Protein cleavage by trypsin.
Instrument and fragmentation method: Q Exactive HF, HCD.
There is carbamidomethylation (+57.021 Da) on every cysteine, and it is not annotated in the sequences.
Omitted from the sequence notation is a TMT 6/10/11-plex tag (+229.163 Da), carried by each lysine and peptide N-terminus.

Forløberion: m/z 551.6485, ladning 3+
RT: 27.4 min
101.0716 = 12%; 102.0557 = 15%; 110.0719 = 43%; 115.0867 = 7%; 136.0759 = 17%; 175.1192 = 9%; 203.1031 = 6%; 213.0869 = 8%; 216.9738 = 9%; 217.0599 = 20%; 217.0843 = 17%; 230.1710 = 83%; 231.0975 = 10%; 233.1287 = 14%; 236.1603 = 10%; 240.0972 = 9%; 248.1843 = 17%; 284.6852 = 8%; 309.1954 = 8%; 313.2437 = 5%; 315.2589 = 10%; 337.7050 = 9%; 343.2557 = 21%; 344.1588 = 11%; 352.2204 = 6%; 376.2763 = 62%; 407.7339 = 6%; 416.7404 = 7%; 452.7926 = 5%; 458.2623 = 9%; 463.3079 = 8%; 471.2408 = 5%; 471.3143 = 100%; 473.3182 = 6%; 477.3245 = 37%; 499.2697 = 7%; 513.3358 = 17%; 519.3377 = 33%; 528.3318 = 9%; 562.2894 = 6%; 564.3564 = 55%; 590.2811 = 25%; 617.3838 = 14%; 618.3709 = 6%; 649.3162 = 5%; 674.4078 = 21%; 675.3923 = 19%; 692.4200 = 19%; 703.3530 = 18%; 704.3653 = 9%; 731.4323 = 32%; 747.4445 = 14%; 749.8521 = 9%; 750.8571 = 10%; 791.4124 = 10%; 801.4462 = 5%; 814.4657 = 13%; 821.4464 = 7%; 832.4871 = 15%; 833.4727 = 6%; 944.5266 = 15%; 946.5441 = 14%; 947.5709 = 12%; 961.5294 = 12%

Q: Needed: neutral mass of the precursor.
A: Applying (m/z − 1.00728) × 3 yields 1651.924 Da.

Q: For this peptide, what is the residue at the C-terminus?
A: Residue: lysine (K).

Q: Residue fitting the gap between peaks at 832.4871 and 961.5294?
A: With a residue mass of 129.0426, glutamate (E) matches the gap of 129.0423.

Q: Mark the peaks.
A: 376.2763 y1, 477.3245 y2, 564.3564 y3, 692.4200 y4, 343.2557 b1, 471.3143 b2, 731.4323 b4, 832.4871 b5, 961.5294 b6, 674.4078 y4-H2O, 675.3923 y4-NH3, 337.7050 y4-H2O(2+), 814.4657 b5-H2O, 315.2589 a1, 203.1031 int TE-CO, 213.0869 int TE-H2O, 231.0975 int TE, 101.0716 imm Q, 102.0557 imm E, 136.0759 imm Y, 230.1710 intact tag

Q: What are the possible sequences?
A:
* IQPYTEQSTK, firm

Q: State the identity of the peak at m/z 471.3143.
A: For m/z 471.3143, the assignment is b2: the first 2 residues (IQ), charge 1+.